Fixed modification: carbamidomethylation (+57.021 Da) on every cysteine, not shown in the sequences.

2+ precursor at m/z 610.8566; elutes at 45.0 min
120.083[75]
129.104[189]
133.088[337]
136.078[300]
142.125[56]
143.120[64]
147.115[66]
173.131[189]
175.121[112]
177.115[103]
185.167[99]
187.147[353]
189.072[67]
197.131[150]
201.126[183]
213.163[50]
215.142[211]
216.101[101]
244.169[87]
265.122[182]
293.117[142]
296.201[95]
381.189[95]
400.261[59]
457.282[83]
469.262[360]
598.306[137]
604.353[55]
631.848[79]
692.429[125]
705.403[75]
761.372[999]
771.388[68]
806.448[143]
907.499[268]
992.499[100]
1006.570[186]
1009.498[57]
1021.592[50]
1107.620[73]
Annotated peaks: 147.12 (y1 +K); 400.26 (y4 +PGV); 457.28 (y5 +G); 604.35 (y6 +F); 705.40 (y7 +T); 806.45 (y8 +T); 907.50 (y9 +T); 1006.57 (y10 +V); 1107.62 (y11 +T); 215.14 (b2 +IT); 129.10 (y1-H2O); 197.13 (b2-H2O); 296.20 (b3-H2O); 187.15 (a2); 120.08 (imm(F))
Best candidate: ITVTTTFGPGVK, 0.99
Mods: none | Mass error: +14.2 ppm | Matched intensity: 33% | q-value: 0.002 | Residues the ladder does not order: P9-V11

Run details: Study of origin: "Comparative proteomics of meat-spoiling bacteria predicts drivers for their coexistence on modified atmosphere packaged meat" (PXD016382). The sample: material: bacterial cells; medium: meat simulation medium; time: exponential growth phase. The protein sample was treated with trypsin for digestion. Instrument: Q Exactive HF-X, HCD.